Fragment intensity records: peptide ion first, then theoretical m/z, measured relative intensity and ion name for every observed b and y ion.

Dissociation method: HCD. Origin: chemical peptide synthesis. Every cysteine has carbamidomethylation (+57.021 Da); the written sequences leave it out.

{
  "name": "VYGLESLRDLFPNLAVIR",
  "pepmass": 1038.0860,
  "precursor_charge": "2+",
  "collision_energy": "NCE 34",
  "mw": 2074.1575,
  "peaks": {"175.119": [100, "y1"], "263.139": [19, "b2"], "288.203": [17, "y2"], "320.160": [60, "b3"], "387.271": [12, "y3"], "433.245": [8, "b4"], "458.309": [14, "y4"], "517.269": [5, "b9^2"], "562.287": [7, "b5"], "571.393": [8, "y5"], "647.346": [8, "b11^2"], "657.388": [7, "y11^2"], "685.436": [5, "y6"], "713.930": [18, "y12^2"], "752.893": [11, "b13^2"], "757.446": [87, "y13^2"], "782.488": [99, "y7"], "809.435": [16, "b14^2"], "821.967": [9, "y14^2"], "844.954": [7, "b15^2"], "878.509": [4, "y15^2"], "907.020": [20, "y16^2"], "918.504": [20, "b8"], "929.557": [51, "y8"], "988.552": [13, "y17^2"], "1033.531": [66, "b9"], "1042.641": [81, "y9"], "1146.615": [25, "b10"], "1157.668": [68, "y10"], "1293.684": [90, "b11"], "1504.779": [20, "b13"], "1617.864": [8, "b14"], "1688.901": [15, "b15"], "1787.969": [17, "b16"], "1901.053": [25, "b17"]}
}

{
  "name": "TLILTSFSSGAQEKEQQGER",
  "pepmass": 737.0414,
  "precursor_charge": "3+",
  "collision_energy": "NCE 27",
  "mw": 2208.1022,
  "peaks": {"175.119": [2, "y1"], "215.139": [68, "b2"], "328.223": [38, "b3"], "361.183": [2, "y3"], "437.723": [1, "y7^2"], "441.307": [6, "b4"], "489.242": [2, "y4"], "502.244": [1, "y8^2"], "542.355": [3, "b5"], "566.273": [1, "y9^2"], "601.792": [1, "y10^2"], "617.300": [3, "y5"], "630.302": [4, "y11^2"], "673.818": [8, "y12^2"], "717.334": [20, "y13^2"], "746.343": [4, "y6"], "790.869": [22, "y14^2"], "834.385": [47, "y15^2"], "874.438": [3, "y7"], "884.908": [100, "y16^2"], "941.451": [84, "y17^2"], "997.993": [55, "y18^2"], "1003.480": [3, "y8"], "1054.535": [1, "y19^2"], "1131.539": [2, "y9"], "1202.576": [1, "y10"], "1259.597": [2, "y11"], "1346.630": [1, "y12"], "1433.661": [2, "y13"], "1580.730": [1, "y14"]}
}

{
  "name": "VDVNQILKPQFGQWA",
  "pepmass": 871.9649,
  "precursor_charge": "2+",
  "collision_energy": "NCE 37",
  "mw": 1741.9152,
  "peaks": {"215.103": [100, "b2"], "276.134": [80, "y2"], "314.171": [40, "b3"], "404.193": [5, "y3"], "428.214": [41, "b4"], "461.214": [8, "y4"], "556.273": [59, "b5"], "608.283": [12, "y5"], "658.362": [4, "y11^2"], "669.357": [39, "b6"], "670.372": [7, "b12^2"], "736.341": [3, "y6"], "782.441": [12, "b7"], "833.394": [78, "y7"], "910.536": [3, "b8"], "961.489": [37, "y8"], "1074.573": [18, "y9"], "1135.647": [4, "b10"], "1187.657": [8, "y10"]}
}

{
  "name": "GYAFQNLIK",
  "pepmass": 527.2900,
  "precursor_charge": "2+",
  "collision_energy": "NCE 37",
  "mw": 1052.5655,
  "peaks": {"147.113": [100, "y1"], "221.092": [93, "b2"], "244.166": [24, "y4^2"], "260.197": [42, "y2"], "292.129": [40, "b3"], "373.281": [16, "y3"], "487.324": [26, "y4"], "615.382": [29, "y5"], "762.451": [46, "y6"], "833.488": [74, "y7"]}
}

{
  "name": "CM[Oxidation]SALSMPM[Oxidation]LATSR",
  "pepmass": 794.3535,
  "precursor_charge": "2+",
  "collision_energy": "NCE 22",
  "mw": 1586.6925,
  "peaks": {"175.119": [6, "y1"], "308.073": [28, "b2"], "363.199": [12, "y3"], "395.105": [10, "b3"], "466.142": [36, "b4"], "579.227": [40, "b5"], "694.355": [34, "y6"], "791.408": [100, "y7"], "797.299": [24, "b7"], "922.448": [36, "y8"], "1009.481": [81, "y9"], "1122.565": [45, "y10"], "1193.602": [11, "y11"], "1280.634": [39, "y12"]}
}

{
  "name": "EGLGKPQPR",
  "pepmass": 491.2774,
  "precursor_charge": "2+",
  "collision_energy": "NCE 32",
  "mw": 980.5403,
  "peaks": {"175.119": [2, "y1"], "187.071": [10, "b2"], "249.145": [2, "y4^2"], "272.172": [8, "y2"], "300.155": [2, "b3"], "313.193": [3, "y5^2"], "341.703": [7, "y6^2"], "357.177": [2, "b4"], "398.245": [7, "y7^2"], "400.230": [2, "y3"], "426.756": [15, "y8^2"], "485.272": [1, "b5"], "497.283": [100, "y4"], "582.325": [1, "b6"], "625.378": [7, "y5"], "682.399": [29, "y6"], "710.383": [1, "b7"], "795.484": [3, "y7"], "852.505": [1, "y8"]}
}

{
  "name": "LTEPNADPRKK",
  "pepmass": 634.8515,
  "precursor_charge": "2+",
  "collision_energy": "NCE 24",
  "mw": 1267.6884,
  "peaks": {"215.139": [5, "b2"], "344.182": [8, "b3"], "463.264": [100, "y8^2"], "527.786": [30, "y9^2"], "528.362": [65, "y4"], "561.799": [5, "b10^2"], "578.309": [12, "y10^2"], "741.341": [47, "b7"], "925.521": [46, "y8"]}
}

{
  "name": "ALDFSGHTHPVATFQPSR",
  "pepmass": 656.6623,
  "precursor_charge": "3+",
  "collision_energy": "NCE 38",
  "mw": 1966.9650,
  "peaks": {"175.119": [10, "y1"], "185.128": [22, "b2"], "300.155": [19, "b3"], "359.204": [18, "y3"], "487.262": [5, "y4"], "501.772": [2, "y9^2"], "570.301": [4, "y10^2"], "634.331": [10, "y5"], "689.355": [2, "y12^2"], "717.865": [1, "y13^2"], "728.336": [1, "b7"], "735.378": [14, "y6"], "761.381": [7, "y14^2"], "806.416": [41, "y7"], "834.916": [5, "y15^2"], "892.429": [7, "y16^2"], "905.484": [13, "y8"], "966.443": [4, "b9"], "1002.537": [100, "y9"], "1139.596": [26, "y10"], "1240.643": [12, "y11"]}
}

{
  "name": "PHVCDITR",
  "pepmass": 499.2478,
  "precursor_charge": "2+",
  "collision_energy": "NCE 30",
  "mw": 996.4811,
  "peaks": {"175.119": [8, "y1"], "235.119": [74, "b2"], "276.167": [2, "y2"], "334.187": [6, "b3"], "382.192": [1, "y6^2"], "389.251": [14, "y3"], "450.721": [100, "y7^2"], "494.218": [1, "b4"], "504.278": [5, "y4"], "609.245": [4, "b5"], "664.308": [46, "y5"], "722.329": [1, "b6"], "763.377": [88, "y6"], "823.377": [1, "b7"], "900.436": [13, "y7"]}
}

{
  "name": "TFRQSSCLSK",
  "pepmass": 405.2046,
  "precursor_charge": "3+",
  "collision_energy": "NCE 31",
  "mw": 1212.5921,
  "peaks": {"147.113": [40, "y1"], "234.145": [48, "y2"], "347.229": [14, "y3"], "405.195": [45, "y7^2"], "483.245": [42, "y8^2"], "507.260": [27, "y4"], "556.779": [100, "y9^2"], "594.292": [11, "y5"]}
}